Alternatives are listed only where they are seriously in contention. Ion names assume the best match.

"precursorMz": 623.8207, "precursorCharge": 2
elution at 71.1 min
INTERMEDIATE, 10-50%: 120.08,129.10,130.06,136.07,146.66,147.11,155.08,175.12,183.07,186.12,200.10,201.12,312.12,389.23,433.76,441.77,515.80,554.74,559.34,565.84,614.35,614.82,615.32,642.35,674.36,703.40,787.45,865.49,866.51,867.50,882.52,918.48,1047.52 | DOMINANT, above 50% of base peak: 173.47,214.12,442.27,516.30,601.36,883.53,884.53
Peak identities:
- 147.11: y1 +K
- 389.23: y3 +LE
- 559.34: y5 +GL
- 674.36: y6 +D
- 787.45: y7 +L
- 918.48: y8 +M
- 1047.52: y9 +E
- 200.10: b2 +QA
- 129.10: y1-18
- 183.07: b2-17
- 312.12: b3-17
- 614.82: p-18^2
- 615.32: p-17^2
ID: QAEMLDGLLEK
Match probability: 99%
Not ruled out: none
PTMs: none
Theoretical neutral mass: 1245.6275 Da
Error: -0.5 ppm
Matched intensity: 23%
Cleavages seen: 7 of 10
Source protein: Adenylate kinase 2, mitochondrial (AK2, A0A498LIT6)
Position in protein: 109-119
Protein's organism: Labeo rohita
Measured neutral mass: 1245.627 Da

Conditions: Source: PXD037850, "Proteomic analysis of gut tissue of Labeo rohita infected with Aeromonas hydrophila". The sample comes from Labeo rohita. The sample: material: intestine tissue; treatment: vehicle (PBS injection); time: 48 hours post infection. Proteolysis was carried out with trypsin. The spectra come from Orbitrap Fusion, and fragmentation was by HCD.